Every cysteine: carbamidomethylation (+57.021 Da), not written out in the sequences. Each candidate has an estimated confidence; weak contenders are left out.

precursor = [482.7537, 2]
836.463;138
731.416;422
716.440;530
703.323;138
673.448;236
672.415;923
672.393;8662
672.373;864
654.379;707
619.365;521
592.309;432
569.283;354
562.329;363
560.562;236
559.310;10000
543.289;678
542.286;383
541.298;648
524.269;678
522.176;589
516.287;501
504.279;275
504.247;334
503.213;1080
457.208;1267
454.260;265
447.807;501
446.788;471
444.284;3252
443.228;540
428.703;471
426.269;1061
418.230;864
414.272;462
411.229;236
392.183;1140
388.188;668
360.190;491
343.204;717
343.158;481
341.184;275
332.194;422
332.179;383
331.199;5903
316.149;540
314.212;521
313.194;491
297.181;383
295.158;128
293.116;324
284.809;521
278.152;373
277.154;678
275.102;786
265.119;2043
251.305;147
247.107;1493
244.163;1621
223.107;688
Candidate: EYLDLSPK
Estimated probability: 99%
Chemical formula: C44H69N9O15
Calculated monoisotopic mass: 963.4913 Da
Share of listed intensity explained: 67%
Bond coverage: 6 of 7
Source protein: ABC transporter, ATP-binding protein (BruAb1_1025, Q57DA9)
Species: Brucella abortus
Order not fixed by the main ion series: P7-K8
Marked peaks:
- 244.163: y2
- 265.119: a2
- 275.102: b2-H2O
- 277.154: YL internal
- 293.116: b2
- 316.149: DLS internal
- 331.199: y3
- 388.188: b3-H2O
- 392.183: YLD internal
- 418.230: y7++
- 426.269: y4-H2O
- 444.284: y4
- 503.213: b4-H2O
- 541.298: y5-H2O
- 542.286: y5-NH3
- 559.310: y5
- 654.379: y6-H2O
- 672.393: y6
- 703.323: b6-H2O

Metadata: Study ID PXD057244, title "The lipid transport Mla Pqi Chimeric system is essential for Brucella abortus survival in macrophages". Sample species: Brucella abortus. Sample conditions: material: cell lysate; extract: Strep-tag affinity pull-down of MpcA (MagStrep XT beads). For digestion, trypsin was used. The mass spectrometer was timsTOF Pro.